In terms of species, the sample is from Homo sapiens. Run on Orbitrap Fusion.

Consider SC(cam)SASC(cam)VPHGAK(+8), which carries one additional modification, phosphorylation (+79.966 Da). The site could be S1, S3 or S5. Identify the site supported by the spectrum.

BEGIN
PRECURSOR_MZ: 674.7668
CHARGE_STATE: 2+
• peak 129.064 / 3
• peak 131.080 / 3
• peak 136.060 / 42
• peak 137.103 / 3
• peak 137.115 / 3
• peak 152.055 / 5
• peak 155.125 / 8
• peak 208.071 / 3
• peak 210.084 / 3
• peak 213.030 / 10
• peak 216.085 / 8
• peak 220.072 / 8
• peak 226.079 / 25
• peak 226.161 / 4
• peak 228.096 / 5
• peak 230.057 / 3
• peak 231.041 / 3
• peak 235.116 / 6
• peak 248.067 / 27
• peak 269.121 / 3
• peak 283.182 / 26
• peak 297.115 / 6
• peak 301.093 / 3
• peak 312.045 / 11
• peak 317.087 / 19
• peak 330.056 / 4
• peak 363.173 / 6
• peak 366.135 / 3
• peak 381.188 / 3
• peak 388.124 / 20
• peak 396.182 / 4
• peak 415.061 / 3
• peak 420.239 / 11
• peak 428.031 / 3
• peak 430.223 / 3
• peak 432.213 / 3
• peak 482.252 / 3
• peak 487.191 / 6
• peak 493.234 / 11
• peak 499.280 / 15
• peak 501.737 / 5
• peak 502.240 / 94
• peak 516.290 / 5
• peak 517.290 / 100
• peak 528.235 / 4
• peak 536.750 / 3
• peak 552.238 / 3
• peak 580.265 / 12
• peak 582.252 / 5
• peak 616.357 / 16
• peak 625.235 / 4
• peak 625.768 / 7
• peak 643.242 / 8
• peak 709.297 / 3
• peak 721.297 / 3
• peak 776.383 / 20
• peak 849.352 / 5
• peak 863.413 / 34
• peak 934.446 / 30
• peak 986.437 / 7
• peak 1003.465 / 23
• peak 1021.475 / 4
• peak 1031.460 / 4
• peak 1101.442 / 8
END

Placement on S3 fits b2 at 248.067 and y10 at 1101.442; placement on S1 does not. b3 at 415.061, y8 at 863.413 and y9 at 934.446 will fit S3 but will not fit S5. The modified residue is S3: SC(cam)S(ph)ASC(cam)VPHGAK(+8).

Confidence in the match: confident, 99%
Interpreted peaks: 517.290 y5, 502.240 y10-H3PO4^2, 863.413 y8, 934.446 y9, 248.067 b2, 283.182 y3, 1003.465 y10-H3PO4, 388.124 b4-H3PO4, 776.383 y7, 317.087 b3-H3PO4, 616.357 y6, 420.239 y4, 220.072 a2, 1101.442 y10, 155.125 y1, 625.768 precursor-H3PO4^2, 235.116 internal-PH, 363.173 internal-PHGA, 582.252 y11-H3PO4^2, 226.161 y2, 129.064 internal-GA, 415.061 b3, 137.115 y1-H2O, 432.213 y8^2, 230.057 b2-H2O